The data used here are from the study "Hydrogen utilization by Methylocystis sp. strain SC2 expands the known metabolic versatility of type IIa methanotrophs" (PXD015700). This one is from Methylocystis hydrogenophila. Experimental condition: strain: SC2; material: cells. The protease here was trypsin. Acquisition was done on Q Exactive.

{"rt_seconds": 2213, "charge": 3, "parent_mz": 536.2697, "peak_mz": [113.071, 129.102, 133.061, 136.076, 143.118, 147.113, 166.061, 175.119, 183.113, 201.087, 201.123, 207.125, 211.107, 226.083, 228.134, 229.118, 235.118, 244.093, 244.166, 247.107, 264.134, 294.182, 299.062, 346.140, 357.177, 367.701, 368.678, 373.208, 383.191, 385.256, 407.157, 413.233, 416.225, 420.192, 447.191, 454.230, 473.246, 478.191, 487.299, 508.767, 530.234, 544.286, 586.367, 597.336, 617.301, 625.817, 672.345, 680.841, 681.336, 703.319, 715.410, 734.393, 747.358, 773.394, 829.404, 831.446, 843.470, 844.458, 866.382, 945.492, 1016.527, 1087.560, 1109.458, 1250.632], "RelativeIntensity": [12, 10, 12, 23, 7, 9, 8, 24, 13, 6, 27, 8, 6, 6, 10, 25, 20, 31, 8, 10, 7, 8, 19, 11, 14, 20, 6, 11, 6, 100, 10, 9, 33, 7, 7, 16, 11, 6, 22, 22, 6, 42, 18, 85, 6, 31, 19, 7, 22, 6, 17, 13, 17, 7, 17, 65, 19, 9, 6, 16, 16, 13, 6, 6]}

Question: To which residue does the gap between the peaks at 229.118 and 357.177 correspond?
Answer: The difference is 128.059, which corresponds to glutamine (Q), residue mass 128.059.

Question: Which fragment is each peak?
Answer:
175.119: y1 +R
385.256: y3 +PI
597.336: y5 +PD
734.393: y6 +H
367.701: y6++
831.446: y7 +P
416.225: y7++
945.492: y8 +N
473.246: y8++
1016.527: y9 +A
508.767: y9++
1087.560: y10 +A
544.286: y10++
1250.632: y11 +Y
625.817: y11++
747.358: y13++ +DQ
229.118: b2 +ID
357.177: b3 +Q
617.301: y11-NH3++
680.841: y12-H2O++
681.336: y12-NH3++
211.107: b2-H2O
201.123: a2
207.125: internal-PH-CO
235.118: internal-PH
244.093: internal-DQ
407.157: internal-DQY
478.191: internal-DQYA
136.076: imm. Y

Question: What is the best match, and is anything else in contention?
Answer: IDQYAANPHPDPIR
Posterior probability: 99%

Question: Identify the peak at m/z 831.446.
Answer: The signal at m/z 831.446 corresponds to y7, namely the last 7 residues (PHPDPIR), charge 1+.